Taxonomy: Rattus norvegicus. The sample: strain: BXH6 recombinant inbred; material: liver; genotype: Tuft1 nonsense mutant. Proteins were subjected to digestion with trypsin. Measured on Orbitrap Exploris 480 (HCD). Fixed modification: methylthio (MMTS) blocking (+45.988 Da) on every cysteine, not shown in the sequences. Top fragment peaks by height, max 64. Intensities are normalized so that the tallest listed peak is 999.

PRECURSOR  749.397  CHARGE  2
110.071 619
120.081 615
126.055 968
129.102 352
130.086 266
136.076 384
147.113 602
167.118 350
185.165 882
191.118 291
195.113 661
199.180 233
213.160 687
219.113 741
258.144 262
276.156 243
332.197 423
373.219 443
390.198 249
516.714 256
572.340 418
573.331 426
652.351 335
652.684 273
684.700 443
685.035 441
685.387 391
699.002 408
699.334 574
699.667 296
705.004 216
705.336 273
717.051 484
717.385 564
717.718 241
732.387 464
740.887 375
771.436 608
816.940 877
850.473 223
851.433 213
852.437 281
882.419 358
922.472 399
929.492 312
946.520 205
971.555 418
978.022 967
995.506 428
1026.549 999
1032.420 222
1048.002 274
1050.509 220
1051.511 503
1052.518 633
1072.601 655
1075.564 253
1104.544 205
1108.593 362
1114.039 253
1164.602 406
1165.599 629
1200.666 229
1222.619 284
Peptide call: RPYNFFGILNEK (90%)
PTMs: none | Chemical formula: C71H104N18O18 | Calculated mass: 1496.7776 Da | Share of listed intensity explained: 17% | Backbone bonds with an ion: 5 of 11 | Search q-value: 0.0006
Ions assigned: [(120.081, "F immonium"), (129.102, "y1-H2O"), (130.086, "y1-NH3"), (136.076, "Y immonium"), (147.113, "y1"), (258.144, "y2-H2O"), (276.156, "y2"), (390.198, "y3"), (740.887, "precursor-NH3++"), (882.419, "b7"), (995.506, "b8"), (1108.593, "b9"), (1222.619, "b10")]